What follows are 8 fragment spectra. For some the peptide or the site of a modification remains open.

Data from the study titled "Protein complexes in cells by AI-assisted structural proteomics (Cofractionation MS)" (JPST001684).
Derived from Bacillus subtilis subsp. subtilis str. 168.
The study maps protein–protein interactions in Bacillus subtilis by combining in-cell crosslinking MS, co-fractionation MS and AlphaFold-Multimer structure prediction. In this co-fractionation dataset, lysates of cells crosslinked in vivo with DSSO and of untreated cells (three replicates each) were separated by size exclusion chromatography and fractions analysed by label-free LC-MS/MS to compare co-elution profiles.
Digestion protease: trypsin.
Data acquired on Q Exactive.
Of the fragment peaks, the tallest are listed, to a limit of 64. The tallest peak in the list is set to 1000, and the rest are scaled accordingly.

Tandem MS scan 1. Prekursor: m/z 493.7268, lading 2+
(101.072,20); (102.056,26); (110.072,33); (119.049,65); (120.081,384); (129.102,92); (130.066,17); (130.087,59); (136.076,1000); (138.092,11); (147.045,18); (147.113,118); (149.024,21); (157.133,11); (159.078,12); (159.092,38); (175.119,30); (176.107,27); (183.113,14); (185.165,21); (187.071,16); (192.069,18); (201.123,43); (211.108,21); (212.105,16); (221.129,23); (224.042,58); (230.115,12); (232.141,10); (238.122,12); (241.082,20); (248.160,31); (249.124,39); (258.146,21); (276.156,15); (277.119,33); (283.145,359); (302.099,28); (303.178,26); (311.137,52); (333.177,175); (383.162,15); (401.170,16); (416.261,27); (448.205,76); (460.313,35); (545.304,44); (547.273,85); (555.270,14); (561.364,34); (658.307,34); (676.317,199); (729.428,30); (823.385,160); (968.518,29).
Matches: none found

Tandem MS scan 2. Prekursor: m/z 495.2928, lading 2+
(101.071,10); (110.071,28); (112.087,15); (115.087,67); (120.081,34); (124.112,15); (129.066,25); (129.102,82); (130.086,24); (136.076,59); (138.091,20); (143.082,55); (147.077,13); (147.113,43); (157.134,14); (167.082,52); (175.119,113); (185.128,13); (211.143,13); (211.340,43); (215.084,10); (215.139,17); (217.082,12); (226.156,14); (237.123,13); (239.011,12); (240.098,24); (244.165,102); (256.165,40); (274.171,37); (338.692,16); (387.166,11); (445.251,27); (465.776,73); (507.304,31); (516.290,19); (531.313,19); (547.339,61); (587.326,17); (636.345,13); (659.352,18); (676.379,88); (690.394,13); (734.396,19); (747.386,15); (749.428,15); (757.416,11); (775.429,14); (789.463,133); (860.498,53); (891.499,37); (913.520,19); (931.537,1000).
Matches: unknown

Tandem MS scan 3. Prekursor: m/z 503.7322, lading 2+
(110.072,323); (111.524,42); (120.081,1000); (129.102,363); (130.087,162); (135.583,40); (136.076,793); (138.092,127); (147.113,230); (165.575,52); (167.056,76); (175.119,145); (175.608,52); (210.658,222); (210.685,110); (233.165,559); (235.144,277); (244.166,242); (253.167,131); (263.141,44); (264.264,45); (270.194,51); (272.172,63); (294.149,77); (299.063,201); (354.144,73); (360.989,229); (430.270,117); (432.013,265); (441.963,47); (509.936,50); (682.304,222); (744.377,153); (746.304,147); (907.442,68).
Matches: unknown

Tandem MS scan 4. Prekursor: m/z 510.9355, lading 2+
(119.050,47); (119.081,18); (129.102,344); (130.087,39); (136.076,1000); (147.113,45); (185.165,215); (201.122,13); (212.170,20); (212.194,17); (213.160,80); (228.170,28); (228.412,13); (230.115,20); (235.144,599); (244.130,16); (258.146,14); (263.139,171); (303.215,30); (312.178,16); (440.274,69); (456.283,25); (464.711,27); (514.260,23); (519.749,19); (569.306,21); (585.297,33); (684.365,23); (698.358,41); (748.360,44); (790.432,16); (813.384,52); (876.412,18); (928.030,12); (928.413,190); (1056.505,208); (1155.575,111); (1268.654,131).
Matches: no reliable match

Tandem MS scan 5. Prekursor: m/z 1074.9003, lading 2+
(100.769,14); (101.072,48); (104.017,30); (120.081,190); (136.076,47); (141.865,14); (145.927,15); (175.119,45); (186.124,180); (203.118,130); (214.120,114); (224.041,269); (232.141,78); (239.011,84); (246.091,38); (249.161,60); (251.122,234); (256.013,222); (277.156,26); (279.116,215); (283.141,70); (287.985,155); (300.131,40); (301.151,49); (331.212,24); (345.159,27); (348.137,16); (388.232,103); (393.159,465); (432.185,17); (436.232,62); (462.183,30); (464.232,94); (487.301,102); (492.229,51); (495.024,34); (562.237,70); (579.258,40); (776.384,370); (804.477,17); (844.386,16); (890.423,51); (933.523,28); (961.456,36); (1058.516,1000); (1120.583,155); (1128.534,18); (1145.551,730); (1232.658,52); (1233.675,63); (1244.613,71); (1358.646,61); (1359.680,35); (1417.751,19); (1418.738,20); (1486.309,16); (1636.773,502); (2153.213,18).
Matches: unidentified

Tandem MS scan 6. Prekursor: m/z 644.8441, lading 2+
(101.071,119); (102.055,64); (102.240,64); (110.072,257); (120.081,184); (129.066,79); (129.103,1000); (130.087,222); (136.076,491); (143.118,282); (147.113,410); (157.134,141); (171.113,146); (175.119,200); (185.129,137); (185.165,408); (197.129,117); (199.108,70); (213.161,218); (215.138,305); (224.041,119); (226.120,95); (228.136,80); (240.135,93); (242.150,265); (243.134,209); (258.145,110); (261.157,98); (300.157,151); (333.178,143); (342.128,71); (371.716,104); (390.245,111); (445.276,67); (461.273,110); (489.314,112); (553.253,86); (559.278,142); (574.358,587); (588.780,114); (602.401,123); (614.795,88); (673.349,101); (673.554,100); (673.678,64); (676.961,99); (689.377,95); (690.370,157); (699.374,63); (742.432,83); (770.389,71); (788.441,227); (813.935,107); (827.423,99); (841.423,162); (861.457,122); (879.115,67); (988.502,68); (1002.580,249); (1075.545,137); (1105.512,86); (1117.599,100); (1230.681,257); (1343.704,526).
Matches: no confident match

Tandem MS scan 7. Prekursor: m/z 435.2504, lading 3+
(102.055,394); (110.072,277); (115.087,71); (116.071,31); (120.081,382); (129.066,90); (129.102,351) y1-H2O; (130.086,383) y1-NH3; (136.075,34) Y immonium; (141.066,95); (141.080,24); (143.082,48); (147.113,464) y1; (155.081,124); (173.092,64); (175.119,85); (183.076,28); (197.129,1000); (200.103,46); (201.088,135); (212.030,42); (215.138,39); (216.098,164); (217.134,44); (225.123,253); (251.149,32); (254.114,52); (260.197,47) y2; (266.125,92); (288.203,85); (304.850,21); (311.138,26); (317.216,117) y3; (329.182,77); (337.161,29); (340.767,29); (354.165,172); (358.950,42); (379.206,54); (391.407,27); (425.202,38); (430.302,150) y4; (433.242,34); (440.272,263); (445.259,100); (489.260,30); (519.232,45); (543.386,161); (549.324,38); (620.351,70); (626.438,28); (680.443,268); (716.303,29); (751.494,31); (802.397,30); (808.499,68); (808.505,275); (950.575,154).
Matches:
1) KANPNVSYLGLK, 65%
2) other, 35%

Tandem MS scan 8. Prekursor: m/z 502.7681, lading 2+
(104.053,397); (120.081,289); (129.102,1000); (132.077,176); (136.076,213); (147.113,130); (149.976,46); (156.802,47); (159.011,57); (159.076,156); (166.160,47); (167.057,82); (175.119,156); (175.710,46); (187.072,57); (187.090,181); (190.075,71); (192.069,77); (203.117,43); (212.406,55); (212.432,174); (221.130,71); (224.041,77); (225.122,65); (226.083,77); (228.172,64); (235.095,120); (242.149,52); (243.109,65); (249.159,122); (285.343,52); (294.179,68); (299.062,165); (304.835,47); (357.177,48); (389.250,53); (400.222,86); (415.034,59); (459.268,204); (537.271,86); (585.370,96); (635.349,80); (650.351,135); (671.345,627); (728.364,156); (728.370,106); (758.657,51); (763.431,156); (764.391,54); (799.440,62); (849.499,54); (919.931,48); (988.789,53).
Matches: not identified